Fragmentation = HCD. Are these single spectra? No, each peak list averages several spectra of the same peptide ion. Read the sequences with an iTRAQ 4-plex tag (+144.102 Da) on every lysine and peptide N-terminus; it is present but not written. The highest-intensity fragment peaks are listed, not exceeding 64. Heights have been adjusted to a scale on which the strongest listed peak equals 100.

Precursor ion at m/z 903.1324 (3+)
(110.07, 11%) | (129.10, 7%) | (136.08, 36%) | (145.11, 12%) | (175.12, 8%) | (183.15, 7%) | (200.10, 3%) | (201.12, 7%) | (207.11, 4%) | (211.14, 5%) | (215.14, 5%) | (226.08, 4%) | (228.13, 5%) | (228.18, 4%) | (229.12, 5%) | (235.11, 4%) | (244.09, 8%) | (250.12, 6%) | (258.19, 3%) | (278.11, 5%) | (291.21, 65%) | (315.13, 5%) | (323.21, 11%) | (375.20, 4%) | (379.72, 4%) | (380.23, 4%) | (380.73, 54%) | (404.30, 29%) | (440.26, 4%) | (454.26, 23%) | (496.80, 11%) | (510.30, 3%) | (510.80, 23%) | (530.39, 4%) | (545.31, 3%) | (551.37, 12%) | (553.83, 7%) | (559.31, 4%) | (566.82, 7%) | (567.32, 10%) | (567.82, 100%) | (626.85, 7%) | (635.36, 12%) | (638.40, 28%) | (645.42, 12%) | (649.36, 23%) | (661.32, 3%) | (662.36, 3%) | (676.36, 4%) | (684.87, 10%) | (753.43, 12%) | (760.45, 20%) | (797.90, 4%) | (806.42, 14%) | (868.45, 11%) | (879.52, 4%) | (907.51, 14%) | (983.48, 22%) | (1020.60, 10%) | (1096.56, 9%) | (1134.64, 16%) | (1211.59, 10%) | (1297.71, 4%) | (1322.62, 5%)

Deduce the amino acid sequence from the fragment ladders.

With a charge of 3+, the precursor at m/z 903.1324 amounts to 2706.375 Da as a neutral molecule.

Reading from the C-terminal end, the y series starts at water plus a proton (19.018):
y1 291.21: +272.19 = K(+144.10)
y2 404.30: +113.09 = L/I
y3 551.37: +147.07 = F
y4 638.40: +87.03 = S
y5 753.43: +115.03 = D
y6 868.45: +115.02 = D
y7 983.48: +115.03 = D
y8 1096.56: +113.08 = L/I
y9 1211.59: +115.03 = D
What is left from the last y ion to MH+: 1495.79 = an unread stretch

b series, N-terminal end first, starting from the mass of a proton (1.007):
b1 258.19: +257.18 = L/I with the terminal +144.10
b2 530.39: +272.20 = K(+144.10)
b3 645.42: +115.03 = D
b4 760.45: +115.03 = D
b5 907.51: +147.06 = F
b6 1020.60: +113.09 = L/I
b7 1134.64: +114.04 = N
b8 1297.71: +163.07 = Y

b 1297.71 plus y 1211.59 differs from the neutral mass plus two protons by 199.09 = tentatively A + Q, order unknown

Together the steps give LKDDFLNY<gap 199.09>DLDDDSFLK, with each open stretch written as its mass. L is written for L/I.

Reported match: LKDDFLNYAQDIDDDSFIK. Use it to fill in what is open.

199.09 Da is AQ, whose residues add up to 199.096.
Calculated mass 2706.375 Da; observed 2706.375 Da.

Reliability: 99%
Annotation:
  136.08 Imm-Y
  145.11 tag ion
  200.10 internal AQ
  201.12 internal DI-CO
  207.11 internal YA-CO
  228.13 internal LN
  229.12 internal DI
  235.11 internal YA
  244.09 internal QD
  250.12 internal NY-CO
  258.19 b1
  278.11 internal NY
  291.21 y1
  315.13 internal AQD
  323.21 b3++
  375.20 internal FLN
  380.73 b4++
  404.30 y2
  454.26 b5++
  510.80 b6++
  530.39 b2
  551.37 y3
  559.31 b7-NH3++
  567.82 b7++
  638.40 y4
  645.42 b3
  649.36 b8++
  661.32 y10-H2O++
  676.36 b9-NH3++
  684.87 b9++
  753.43 y5
  760.45 b4
  797.90 b11-NH3++
  806.42 b11++
  868.45 y6
  879.52 a5
  907.51 b5
  983.48 y7
  1020.60 b6
  1096.56 y8
  1134.64 b7
  1211.59 y9
  1297.71 b8
  1322.62 y10-NH3